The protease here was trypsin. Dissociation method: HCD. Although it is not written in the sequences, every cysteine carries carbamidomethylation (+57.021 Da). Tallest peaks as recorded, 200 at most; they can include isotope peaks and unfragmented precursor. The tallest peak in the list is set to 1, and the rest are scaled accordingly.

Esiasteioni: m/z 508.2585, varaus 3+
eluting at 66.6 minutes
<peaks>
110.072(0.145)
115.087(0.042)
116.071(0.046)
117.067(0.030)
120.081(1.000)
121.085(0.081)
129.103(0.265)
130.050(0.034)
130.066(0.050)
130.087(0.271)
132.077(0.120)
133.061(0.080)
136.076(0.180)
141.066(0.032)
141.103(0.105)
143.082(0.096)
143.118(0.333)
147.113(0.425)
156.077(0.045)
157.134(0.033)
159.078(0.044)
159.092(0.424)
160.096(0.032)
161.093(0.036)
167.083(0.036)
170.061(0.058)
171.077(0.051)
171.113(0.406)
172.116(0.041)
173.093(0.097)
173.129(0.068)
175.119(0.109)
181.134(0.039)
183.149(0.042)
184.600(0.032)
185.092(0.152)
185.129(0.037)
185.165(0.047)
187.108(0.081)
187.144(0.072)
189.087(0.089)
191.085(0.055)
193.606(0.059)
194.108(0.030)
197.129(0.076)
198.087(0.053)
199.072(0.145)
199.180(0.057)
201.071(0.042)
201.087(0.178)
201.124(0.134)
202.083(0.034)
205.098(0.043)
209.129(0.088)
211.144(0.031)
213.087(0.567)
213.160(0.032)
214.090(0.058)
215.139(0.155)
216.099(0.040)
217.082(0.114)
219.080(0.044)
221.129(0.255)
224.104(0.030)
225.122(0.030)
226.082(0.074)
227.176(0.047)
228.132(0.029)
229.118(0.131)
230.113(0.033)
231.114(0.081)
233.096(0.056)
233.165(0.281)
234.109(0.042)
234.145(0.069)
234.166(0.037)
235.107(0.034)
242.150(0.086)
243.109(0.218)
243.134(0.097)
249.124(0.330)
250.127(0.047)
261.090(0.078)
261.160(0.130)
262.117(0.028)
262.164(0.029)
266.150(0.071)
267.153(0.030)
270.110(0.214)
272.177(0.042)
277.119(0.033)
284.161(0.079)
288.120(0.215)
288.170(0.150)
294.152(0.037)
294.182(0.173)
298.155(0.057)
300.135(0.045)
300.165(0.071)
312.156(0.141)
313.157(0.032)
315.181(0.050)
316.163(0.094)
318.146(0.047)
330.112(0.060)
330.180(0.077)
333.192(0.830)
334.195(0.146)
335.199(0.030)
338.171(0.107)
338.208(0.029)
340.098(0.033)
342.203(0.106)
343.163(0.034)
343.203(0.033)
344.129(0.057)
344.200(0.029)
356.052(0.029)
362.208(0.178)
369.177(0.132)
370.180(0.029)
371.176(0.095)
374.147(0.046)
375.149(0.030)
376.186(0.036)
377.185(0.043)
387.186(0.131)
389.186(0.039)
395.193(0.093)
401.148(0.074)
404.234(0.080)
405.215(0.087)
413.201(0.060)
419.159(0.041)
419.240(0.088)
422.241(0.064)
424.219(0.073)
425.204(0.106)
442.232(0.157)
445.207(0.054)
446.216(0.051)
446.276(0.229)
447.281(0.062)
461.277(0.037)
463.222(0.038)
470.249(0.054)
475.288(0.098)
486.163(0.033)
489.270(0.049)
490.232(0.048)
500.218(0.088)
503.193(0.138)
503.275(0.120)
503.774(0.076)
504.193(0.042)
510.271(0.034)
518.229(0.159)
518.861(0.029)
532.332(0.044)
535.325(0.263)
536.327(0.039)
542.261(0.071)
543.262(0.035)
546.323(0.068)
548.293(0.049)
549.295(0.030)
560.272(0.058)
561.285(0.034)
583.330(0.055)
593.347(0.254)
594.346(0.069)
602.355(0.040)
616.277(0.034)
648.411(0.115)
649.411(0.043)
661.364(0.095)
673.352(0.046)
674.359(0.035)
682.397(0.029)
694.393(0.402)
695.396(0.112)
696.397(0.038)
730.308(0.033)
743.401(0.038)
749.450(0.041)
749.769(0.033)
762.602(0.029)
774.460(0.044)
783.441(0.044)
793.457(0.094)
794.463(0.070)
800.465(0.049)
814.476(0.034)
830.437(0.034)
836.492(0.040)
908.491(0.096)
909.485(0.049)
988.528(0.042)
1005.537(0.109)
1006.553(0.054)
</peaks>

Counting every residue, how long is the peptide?
13 residues.

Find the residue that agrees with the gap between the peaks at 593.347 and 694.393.
The residue mass of threonine (T) is 101.048, which matches the gap of 101.046.

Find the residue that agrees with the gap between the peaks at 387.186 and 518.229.
Measured gap 131.043 versus residue mass 131.040: a match to methionine (M).

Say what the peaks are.
y1 +K = 147.113; y2 +W = 333.192; y3 +I = 446.276; y4 +F = 593.347; y5 +T = 694.393; y6 +V = 793.457; y7 +D = 908.491; y8 +P = 1005.537; y8++ = 503.275; b2 +VA = 171.113; b4 +ES = 387.186; b5 +M = 518.229; b7 +PD = 730.308; y1-H2O = 129.103; y1-NH3 = 130.087; y2-H2O = 315.181; y2-NH3 = 316.163; b4-H2O = 369.177; b5-H2O = 500.218; a2 = 143.118; a5 = 490.232; internal AES-H2O = 270.110; internal AES = 288.120; internal PDV = 312.156; internal MPD = 344.129; internal TFI-H2O = 344.200; internal TFI = 362.208; internal PDVT = 413.201; internal AESM = 419.159; internal VTFI = 461.277; internal DVTF = 463.222; internal PDVTF = 560.272; internal PDVTFI = 673.352; Imm-F = 120.081; Imm-W = 159.092; Imm-F iso1 = 121.085; Imm-W iso1 = 160.096; b2 iso1 = 172.116; internal PDV iso1 = 313.157; y2 iso1 = 334.195; y2 iso2 = 335.199; b4-H2O iso1 = 370.180; y3 iso1 = 447.281; y8++ iso1 = 503.774; y4 iso1 = 594.346; internal PDVTFI iso1 = 674.359; y5 iso1 = 695.396; y5 iso2 = 696.397; y6 iso1 = 794.463

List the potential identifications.
- VAESMPDVTFIWK (0.99)

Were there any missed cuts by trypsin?
None present.

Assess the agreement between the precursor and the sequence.
The error is -0.1 ppm, given a calculated m/z of 508.2585.